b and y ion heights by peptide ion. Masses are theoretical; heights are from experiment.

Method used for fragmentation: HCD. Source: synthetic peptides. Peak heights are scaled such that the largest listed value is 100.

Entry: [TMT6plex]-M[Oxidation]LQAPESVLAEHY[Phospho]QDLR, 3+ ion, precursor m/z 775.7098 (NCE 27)
175.1190[13] y1
288.2030[100] y2
456.1922[12] y6^2
520.7135[5] y7^2
556.2321[13] y8^2
612.7740[17] y9^2
618.3483[6] b3
689.3854[21] b4
705.8243[4] y11^2
774.3182[11] y5
818.8719[7] y13^2
897.9204[3] b13^2
911.3771[10] y6
915.4807[6] b6
1002.5128[6] b7
1019.4631[95] b15^2
1101.5812[7] b8
1111.4568[14] y8
1214.6653[4] b9
1224.5409[6] y9

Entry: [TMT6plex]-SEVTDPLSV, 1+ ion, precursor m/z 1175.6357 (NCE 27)
317.2022[2] b1
415.2551[2] y4
446.2448[6] b2
545.3132[11] b3
646.3609[9] b4
761.3879[100] b5
858.4406[2] b6
971.5247[12] b7
1058.5568[8] b8

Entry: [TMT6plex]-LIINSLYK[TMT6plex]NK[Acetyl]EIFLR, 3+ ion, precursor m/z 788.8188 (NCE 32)
175.1190[61] y1
343.2543[40] b1
435.2714[25] y3
456.3383[34] b2
548.3555[37] y4
569.4224[28] b3
677.3981[20] y5
702.4550[33] b8^2
741.4375[19] y9^2
759.4764[20] b9^2
844.5292[23] b10^2
898.5170[19] y12^2
909.0505[98] b11^2
955.0591[54] y13^2
965.5925[33] b12^2
1011.6011[100] y14^2
1039.1267[45] b13^2
1095.6687[39] b14^2

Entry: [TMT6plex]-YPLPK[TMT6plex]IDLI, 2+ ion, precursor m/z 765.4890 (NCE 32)
393.2336[82] b1
464.3075[3] y6^2
490.2863[3] b2
529.3442[7] b5^2
569.3759[4] y8^2
585.8862[9] b6^2
603.3704[13] b3
643.3997[100] b7^2
699.9417[16] b8^2
927.6076[18] y6
1040.6917[2] y7
1137.7445[32] y8

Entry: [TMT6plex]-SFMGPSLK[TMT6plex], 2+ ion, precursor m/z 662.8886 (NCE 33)
317.2022[49] b1
337.2259[4] y4^2
376.2757[57] y1
464.2707[61] b2
489.3598[15] y2
576.3918[6] y3
595.3112[63] b3
652.3326[49] b4
673.4446[59] y4
730.4661[100] y5
836.4174[15] b6
861.5065[42] y6
949.5015[19] b7
1008.5750[32] y7

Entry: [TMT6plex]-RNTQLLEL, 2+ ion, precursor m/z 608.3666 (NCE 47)
132.1019[19] y1
261.1445[3] y2
365.2139[100] b4^2
386.2713[11] b1
421.7559[28] b5^2
478.2979[7] b6^2
487.3126[2] y4
500.3142[3] b2
542.8193[2] b7^2
601.3619[29] b3
729.4205[45] b4
842.5046[14] b5
955.5886[2] b6

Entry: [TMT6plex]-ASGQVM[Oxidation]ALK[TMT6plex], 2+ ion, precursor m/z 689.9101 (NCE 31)
301.2073[75] b1
376.2757[100] y1
388.2393[38] b2
445.2608[25] b3
489.3598[50] y2
560.3969[62] y3
573.3194[62] b4
672.3878[88] b5
707.4323[50] y4
806.5007[12] y5
819.4232[25] b6
890.4603[38] b7
991.5807[12] y7
1003.5444[50] b8
1078.6128[62] y8